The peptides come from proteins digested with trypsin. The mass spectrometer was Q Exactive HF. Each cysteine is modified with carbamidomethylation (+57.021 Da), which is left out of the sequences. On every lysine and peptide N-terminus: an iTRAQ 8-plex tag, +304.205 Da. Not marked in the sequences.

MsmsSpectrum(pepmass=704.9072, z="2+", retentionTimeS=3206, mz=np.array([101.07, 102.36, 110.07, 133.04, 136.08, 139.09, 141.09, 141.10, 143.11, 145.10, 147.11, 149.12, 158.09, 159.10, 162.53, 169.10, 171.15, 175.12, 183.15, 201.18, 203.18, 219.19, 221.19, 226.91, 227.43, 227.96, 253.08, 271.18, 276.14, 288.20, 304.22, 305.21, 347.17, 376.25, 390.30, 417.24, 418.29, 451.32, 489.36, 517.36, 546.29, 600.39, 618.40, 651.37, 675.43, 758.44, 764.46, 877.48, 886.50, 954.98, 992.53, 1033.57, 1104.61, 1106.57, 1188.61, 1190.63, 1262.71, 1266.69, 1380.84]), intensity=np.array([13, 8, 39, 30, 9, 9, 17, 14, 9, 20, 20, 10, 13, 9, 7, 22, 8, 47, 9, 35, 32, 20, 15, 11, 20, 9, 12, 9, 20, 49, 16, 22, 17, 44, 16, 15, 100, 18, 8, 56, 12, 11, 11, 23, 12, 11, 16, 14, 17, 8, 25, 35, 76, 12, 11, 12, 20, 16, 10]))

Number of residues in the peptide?
9 residues in total.

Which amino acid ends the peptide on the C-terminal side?
Arginine, written R.

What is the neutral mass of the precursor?
Neutral mass = 2 × (m/z − 1.00728) = 1407.800 Da.

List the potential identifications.
AFQLVEEIR
Posterior probability: 0.99

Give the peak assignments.
| m/z | ion |
|---|---|
| 101.07 | imm(Q) |
| 158.09 | y1-NH3+ |
| 175.12 | y1+ |
| 271.18 | y2-NH3+ |
| 288.20 | y2+ |
| 305.21 | cleaved tag |
| 376.25 | b1+ |
| 417.24 | y3+ |
| 546.29 | y4+ |
| 651.37 | b3+ |
| 758.44 | y6+ |
| 764.46 | b4+ |
| 886.50 | y7+ |
| 1033.57 | y8+ |
| 1104.61 | b7-NH3+ |